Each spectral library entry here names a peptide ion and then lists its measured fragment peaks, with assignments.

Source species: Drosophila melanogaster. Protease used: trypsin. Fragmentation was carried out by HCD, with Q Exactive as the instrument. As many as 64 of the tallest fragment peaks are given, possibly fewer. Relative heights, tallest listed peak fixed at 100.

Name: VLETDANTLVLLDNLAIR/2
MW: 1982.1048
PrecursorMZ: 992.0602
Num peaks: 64
101.071 5
102.055 6 immonium E
110.072 7
120.081 20
129.102 12
136.076 22
147.113 7
159.092 11
169.097 6
175.119 30 y1
185.165 65 a2
187.144 7 int. TL-CO
195.076 8
201.123 6
213.087 9
213.160 62 b2
215.139 10 int. TL
216.097 8 int. NT
217.081 7 int. TD
227.102 7
243.133 17 int. LE
288.117 7 int. TDA
288.202 10 y2
328.113 12 int. ETD-H2O
342.203 16 b3
344.182 5 int. LET
346.124 7 int. ETD
359.239 17 y3
384.150 5
399.149 7
402.161 7 int. TDAN
417.161 6 int. ETDA
459.212 6 int. LETD
472.329 7 y4
498.220 5
530.243 6
540.268 6 b5-H2O
558.276 8 b5
586.367 65 y5
611.303 6 b6-H2O
629.313 6 b6
698.340 5
701.395 45 y6
721.354 9
727.327 6
809.371 7
814.478 54 y7
826.391 9 b8-H2O
827.384 9 b8-NH3
844.405 6 b8
927.564 100 y8
930.406 5
939.479 6 b9-H2O
940.470 9 b9-NH3
1026.630 76 y9
1139.714 47 y10
1240.763 33 y11
1337.791 10
1354.807 32 y12
1408.828 5 y13-NH3
1425.844 19 y13
1540.870 13 y14
1641.927 12 y15
1770.952 5 y16
ID confidence: 99%

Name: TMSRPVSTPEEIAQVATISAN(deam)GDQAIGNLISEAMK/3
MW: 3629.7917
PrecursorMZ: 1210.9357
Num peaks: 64
101.071 17 immonium Q
136.076 45
147.113 22 y1
197.128 15 int. PV
200.103 32 int. AQ
227.103 15 int. PE
228.133 18 int. QV
254.149 18
278.152 27 y2
288.118 20 int. SEA
299.172 21 int. AQV
313.186 18 int. IAQ
349.192 37 y3
356.146 47 int. PEE
421.146 18
439.156 17
469.229 16 int. PEEI
476.228 20 b4
565.265 97 y5
584.211 28
608.285 72 b11++
627.240 16
650.826 16
655.823 18 b12-H2O++
664.829 51 b12++
665.331 52 b12++ M+1
668.325 26 int. PEEIAQ
672.341 17 b6
678.351 39 y6
691.341 19 b13-H2O++
700.350 42 b13++
700.852 42 b13++ M+1
759.382 14 b7
764.376 53 b14++
791.426 21 y7
805.403 14 b15-NH3++
813.914 49 b15++
814.412 54 b15++ M+1
849.420 29 b16++
860.428 66 b8
890.947 15 b17-H2O++
905.471 18 y8
962.495 100 y9
1075.583 39 y10
1146.603 21 y11
1148.586 21
1205.583 15
1215.570 64 b11
1273.707 73
1328.649 39 b12
1368.657 15
1399.680 31 b13
1401.665 19
1447.700 15
1527.716 20
1561.764 38 y15
1562.748 40
1563.727 15
1626.776 16
1632.772 23 y16
1633.801 28
1697.833 18 b16
1719.813 53 y17
1721.806 21
ID confidence: 85%
Lower-ranked matches: TMSRPVSTPEEIAQVATISANGDQ(deam)AIGNLISEAMK | 10%

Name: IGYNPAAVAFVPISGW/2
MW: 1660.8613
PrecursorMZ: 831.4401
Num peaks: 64
101.071 10
110.071 9
115.087 7
120.081 52 immonium F
129.102 11
130.065 7
133.086 24
136.076 17 immonium Y
137.059 7
147.112 12
159.091 30 immonium W
169.097 7 int. PA
169.133 15 int. VP-CO
173.128 8 int. IS-CO
177.112 7
183.149 61 int. PI-CO
188.070 64
197.128 18 int. VP
201.123 15 int. IS
205.097 72 y1
211.144 42 int. PI
212.102 18 int. NP
216.113 6
219.112 7 int. AF
221.091 9 int. GY
226.118 23
240.134 16 int. PAA
244.165 8
245.128 8
262.118 42 y2
266.149 10
280.165 12 int. PIS-H2O
284.160 7
297.191 8
298.175 35 int. PIS
299.060 6
311.207 9
337.187 7
339.202 21 int. PAAV
349.150 34 y3
354.178 12 int. NPAA
355.070 11
355.200 12 int. PISG
391.197 16
410.239 10 int. PAAVA
420.209 7
448.216 10 b4
524.281 9
541.274 7 y5-H2O
557.310 10 int. PAAVAF
559.286 100 y5
574.257 11
595.285 6
599.283 7 b6-NH3
612.346 9
658.351 8 y6
670.313 12 b7-NH3
673.331 8
687.337 12 b7
769.384 8 b8-NH3
786.420 12 b8
857.455 11 b9
1004.510 14 b10
1103.579 7 b11
ID confidence: 99%